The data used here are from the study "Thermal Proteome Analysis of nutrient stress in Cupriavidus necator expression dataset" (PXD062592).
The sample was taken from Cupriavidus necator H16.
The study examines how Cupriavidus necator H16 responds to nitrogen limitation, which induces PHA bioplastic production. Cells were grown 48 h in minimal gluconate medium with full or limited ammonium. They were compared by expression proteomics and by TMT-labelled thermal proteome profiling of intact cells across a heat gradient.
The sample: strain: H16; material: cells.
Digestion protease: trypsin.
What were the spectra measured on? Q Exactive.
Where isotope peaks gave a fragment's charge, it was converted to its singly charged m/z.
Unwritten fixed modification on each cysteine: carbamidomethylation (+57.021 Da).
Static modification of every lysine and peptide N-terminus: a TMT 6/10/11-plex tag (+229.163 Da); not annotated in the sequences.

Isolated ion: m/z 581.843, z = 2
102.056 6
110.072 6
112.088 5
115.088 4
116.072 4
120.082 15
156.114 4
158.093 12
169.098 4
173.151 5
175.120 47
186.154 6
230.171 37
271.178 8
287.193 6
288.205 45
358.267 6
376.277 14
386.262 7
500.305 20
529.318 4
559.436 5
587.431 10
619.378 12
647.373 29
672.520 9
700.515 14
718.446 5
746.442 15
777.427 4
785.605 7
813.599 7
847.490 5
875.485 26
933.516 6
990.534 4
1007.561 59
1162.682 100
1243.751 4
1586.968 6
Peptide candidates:
* GVNFVELR: 99%
Chemical formula: C50[13C]4H88N13[15N]O14; Theoretical neutral mass: 1161.6709 Da; Share of listed intensity explained: 69%; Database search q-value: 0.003; Source protein: Imidazole glycerol phosphate synthase subunit HisF (hisF, Q0K693); Protein's organism: Cupriavidus necator; Observed mass: 1161.671 Da; Order not fixed by the main ion series: none
Assigned peaks: 175.120 (y1) | 288.205 (y2) | 777.427 (y6) | 287.193 (b1) | 386.262 (b2) | 500.305 (b3) | 647.373 (b4) | 746.442 (b5) | 875.485 (b6) | 158.093 (y1-17) | 271.178 (y2-17) | 358.267 (a2) | 619.378 (a4) | 718.446 (a5) | 847.490 (a6) | 1162.682 (precursor) | 102.056 (immonium E) | 112.088 (immonium R-17) | 120.082 (immonium F) | 230.171 (intact tag)